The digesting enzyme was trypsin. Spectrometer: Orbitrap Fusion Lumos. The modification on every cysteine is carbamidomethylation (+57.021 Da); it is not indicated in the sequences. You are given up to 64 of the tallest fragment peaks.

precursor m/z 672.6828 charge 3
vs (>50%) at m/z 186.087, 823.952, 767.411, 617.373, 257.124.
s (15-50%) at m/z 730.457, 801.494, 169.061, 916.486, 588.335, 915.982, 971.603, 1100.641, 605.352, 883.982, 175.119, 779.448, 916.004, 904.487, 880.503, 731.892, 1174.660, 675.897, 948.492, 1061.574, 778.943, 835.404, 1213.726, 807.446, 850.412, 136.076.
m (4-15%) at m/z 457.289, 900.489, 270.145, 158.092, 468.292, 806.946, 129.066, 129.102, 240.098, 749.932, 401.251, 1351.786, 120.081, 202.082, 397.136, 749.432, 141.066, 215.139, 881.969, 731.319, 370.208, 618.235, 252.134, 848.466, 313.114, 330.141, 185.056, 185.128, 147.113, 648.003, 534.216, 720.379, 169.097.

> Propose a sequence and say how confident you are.
GQAM[+15.9949]DFHIEGIALSNIRK (high)

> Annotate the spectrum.
120.081 (F immonium) | 129.102 (y1-H2O) | 147.113 (y1) | 158.092 (a2) | 169.061 (b2-NH3) | 186.087 (b2) | 240.098 (b3-NH3) | 257.124 (b3) | 401.251 (y7(2+)) | 617.373 (y5) | 675.897 (y12(2+)) | 730.457 (y6) | 749.432 (y13(2+)) | 749.932 (y13(2+) M+1) | 801.494 (y7) | 806.946 (y14(2+)) | 807.446 (y14(2+) M+1) | 883.982 (y16-CH4SO(2+)) | 915.982 (y16(2+)) | 916.486 (y16(2+) M+1) | 971.603 (y9) | 1100.641 (y10) | 1213.726 (y11)

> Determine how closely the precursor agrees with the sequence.
Theoretical m/z = 672.6826, thus error = +0.4 ppm.

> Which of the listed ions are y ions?
y1, y5, y6, y7, y9, y10, y11, y12, y13, y14 and y16.

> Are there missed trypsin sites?
1 missed, following R17.

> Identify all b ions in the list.
b2 and b3.